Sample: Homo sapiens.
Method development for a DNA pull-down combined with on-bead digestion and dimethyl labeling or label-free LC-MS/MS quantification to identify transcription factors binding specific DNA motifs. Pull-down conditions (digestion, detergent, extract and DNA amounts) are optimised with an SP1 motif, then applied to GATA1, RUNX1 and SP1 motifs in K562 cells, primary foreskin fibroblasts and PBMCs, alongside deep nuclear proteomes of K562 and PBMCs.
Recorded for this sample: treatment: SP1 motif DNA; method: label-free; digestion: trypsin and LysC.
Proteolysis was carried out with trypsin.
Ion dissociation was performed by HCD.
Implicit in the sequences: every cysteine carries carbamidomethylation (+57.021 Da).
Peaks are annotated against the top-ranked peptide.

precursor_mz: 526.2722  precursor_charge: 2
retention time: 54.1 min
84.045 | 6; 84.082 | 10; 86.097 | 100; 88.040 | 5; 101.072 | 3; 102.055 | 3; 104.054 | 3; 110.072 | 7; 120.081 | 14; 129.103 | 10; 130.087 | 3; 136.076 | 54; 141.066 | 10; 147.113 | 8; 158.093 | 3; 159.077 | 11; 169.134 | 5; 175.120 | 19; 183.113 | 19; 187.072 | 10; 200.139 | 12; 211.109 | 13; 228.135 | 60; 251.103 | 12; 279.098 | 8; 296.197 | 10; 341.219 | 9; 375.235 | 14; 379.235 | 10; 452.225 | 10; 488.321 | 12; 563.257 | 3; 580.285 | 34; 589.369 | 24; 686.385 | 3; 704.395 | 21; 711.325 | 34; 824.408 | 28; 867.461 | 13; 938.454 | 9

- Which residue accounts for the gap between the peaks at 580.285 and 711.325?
  The peaks are 131.040 apart, matching methionine (M) with residue mass 131.040.

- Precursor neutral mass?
  1050.530 Da, which is the difference m/z − 1.00728 multiplied by 2.

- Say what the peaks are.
  175.12 y_1 +R, 452.23 y_3 +NY, 580.29 y_4 +Q, 711.33 y_5 +M, 824.41 y_6 +L, 938.45 y_7 +N, 228.14 b_2 +LN, 341.22 b_3 +L, 158.09 y_1-NH3, 563.26 y_4-NH3, 211.11 b_2-NH3, 200.14 a_2, 84.05 imm. Q-NH3, 86.10 imm. L/I, 101.07 imm. Q, 104.05 imm. M, 136.08 imm. Y

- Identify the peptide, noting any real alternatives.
  LNLMQNYR (secure, 99%)

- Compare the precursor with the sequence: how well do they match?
  The m/z should be 526.2713 in theory, so the error is +1.7 ppm.

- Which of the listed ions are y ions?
  y1, y3, y4, y5, y6 and y7.

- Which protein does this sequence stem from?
  Zinc finger protein 106 (ZNF106, Q9H2Y7), residues 1807 to 1814.

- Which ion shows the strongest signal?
  It is imm. L/I at m/z 86.097: the immonium ion of leucine or isoleucine.